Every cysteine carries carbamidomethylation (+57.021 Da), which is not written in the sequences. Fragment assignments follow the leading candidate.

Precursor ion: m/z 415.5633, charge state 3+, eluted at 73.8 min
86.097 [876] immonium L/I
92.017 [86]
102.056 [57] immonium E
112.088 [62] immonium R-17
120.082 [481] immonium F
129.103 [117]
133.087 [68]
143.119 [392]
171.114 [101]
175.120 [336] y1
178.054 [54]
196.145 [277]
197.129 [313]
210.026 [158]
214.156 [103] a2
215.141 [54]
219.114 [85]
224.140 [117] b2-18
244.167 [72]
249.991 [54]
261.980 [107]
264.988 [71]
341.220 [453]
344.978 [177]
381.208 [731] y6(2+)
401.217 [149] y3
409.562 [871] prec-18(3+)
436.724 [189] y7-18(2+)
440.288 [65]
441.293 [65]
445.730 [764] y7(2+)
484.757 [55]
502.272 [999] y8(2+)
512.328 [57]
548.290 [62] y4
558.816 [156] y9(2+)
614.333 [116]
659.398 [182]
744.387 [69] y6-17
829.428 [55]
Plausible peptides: {"QLLEGRFPER": "95%"}
PTMs: none
Molecular formula: C55H89N17O16
Precursor mass error: +0.6 ppm
Explained intensity: 65%
Backbone bonds with an ion: 7 of 9
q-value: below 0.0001
Stretches of unproven order: G5-R6, P8-E9

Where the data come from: The proteins underwent trypsin digestion. Instrument for these spectra: Q Exactive.